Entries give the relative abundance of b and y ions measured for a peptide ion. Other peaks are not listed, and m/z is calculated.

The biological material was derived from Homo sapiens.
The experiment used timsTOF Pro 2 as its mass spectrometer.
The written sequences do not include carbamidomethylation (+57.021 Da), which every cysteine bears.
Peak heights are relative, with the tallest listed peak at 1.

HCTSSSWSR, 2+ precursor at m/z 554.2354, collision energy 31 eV
<pre>
262.15 = 0.11 y2
298.10 = 0.44 b2
399.14 = 0.15 b3
448.23 = 0.15 y3
486.18 = 0.05 b4
535.26 = 0.13 y4
573.21 = 0.10 b5
622.29 = 0.18 y5
660.24 = 0.19 b6
709.33 = 0.21 y6
810.37 = 0.93 y7
846.32 = 0.03 b7
970.40 = 1.00 y8
</pre>

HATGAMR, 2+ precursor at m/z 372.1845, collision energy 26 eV
<pre>
209.10 = 0.32 b2
306.16 = 0.17 y2
310.15 = 0.09 b3
367.17 = 0.33 b4
434.22 = 0.22 y4
438.21 = 0.19 b5
535.27 = 1.00 y5
</pre>

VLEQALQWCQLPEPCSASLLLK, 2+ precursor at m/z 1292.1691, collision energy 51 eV
<pre>
260.20 = 0.18 y2
342.20 = 0.28 b3
373.28 = 0.30 y3
541.30 = 0.27 b5
573.40 = 0.13 y5
644.43 = 0.32 y6
654.38 = 0.62 b6
731.47 = 0.25 y7
782.44 = 0.49 b7
968.52 = 0.35 b8
988.55 = 0.46 y9
1214.64 = 1.00 y11
1256.61 = 0.23 b10
1327.73 = 0.11 y12
1369.69 = 0.25 b11
1455.79 = 0.48 y13
1595.79 = 0.11 b13
1615.82 = 0.12 y14
</pre>

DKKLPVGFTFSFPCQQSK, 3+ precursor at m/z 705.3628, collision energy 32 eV
<pre>
362.20 = 0.09 y3
374.18 = 0.90 y6++
443.26 = 0.22 b8++
447.71 = 0.30 y7++
485.31 = 0.21 b4
490.26 = 0.36 y4
493.79 = 0.25 b9++
564.76 = 0.33 y9++
582.36 = 0.09 b5
650.29 = 0.39 y5
684.37 = 0.41 b12++
717.33 = 0.09 y12++
738.45 = 0.21 b7
747.35 = 1.00 y6
815.39 = 0.88 y14++
876.94 = 0.35 b15++
885.52 = 0.22 b8
894.41 = 0.10 y7
935.98 = 0.42 y16++
981.45 = 0.47 y8
984.49 = 0.55 b17++
986.57 = 0.21 b9
1128.51 = 0.09 y9
1133.64 = 0.24 b10
1220.67 = 0.38 b11
1229.56 = 0.32 y10
</pre>

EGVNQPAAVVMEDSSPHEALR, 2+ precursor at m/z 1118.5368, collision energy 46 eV
<pre>
400.18 = 0.30 b4
488.28 = 0.30 y4
528.24 = 0.22 b5
696.33 = 0.37 b7
722.39 = 0.30 y6
767.37 = 0.38 b8
866.44 = 0.43 b9
896.46 = 0.29 y8
1096.55 = 0.10 b11
1140.53 = 0.12 y10
1225.59 = 1.00 b12
1271.57 = 0.43 y11
1370.64 = 0.09 y12
1469.71 = 0.18 y13
1514.68 = 0.10 b15
</pre>

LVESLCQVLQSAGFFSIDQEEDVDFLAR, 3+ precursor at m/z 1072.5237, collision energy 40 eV
<pre>
506.31 = 0.88 y4
621.34 = 0.59 y5
768.86 = 0.84 y13++
835.43 = 0.53 y7
842.40 = 0.42 y14++
929.48 = 0.42 b8
964.47 = 0.17 y8
1023.48 = 1.00 y18++
1042.56 = 0.62 b9
1093.52 = 0.16 y9
1170.62 = 0.16 b10
1221.57 = 0.19 y10
1328.69 = 0.58 b12
1336.60 = 0.39 y11
1337.63 = 0.39 y23++
1385.71 = 0.36 b13
1437.68 = 0.31 y25++
1449.69 = 0.78 y12
1683.79 = 0.16 y14
</pre>

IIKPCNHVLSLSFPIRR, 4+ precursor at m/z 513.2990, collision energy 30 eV
<pre>
363.70 = 0.23 b6++
388.23 = 0.19 y6++
432.23 = 0.46 b7++
444.77 = 0.50 y7++
488.29 = 0.29 y8++
541.36 = 0.80 y4
544.83 = 1.00 y9++
594.37 = 0.43 y10++
612.35 = 0.57 b5
662.90 = 0.38 y11++
688.43 = 0.23 y5
719.92 = 0.34 y12++
726.40 = 0.17 b6
775.46 = 0.16 y6
799.93 = 0.49 y13++
848.46 = 0.37 y14++
863.46 = 0.38 b7
888.54 = 0.14 y7
975.57 = 0.29 y8
1088.66 = 0.33 y9
1187.73 = 0.07 y10
</pre>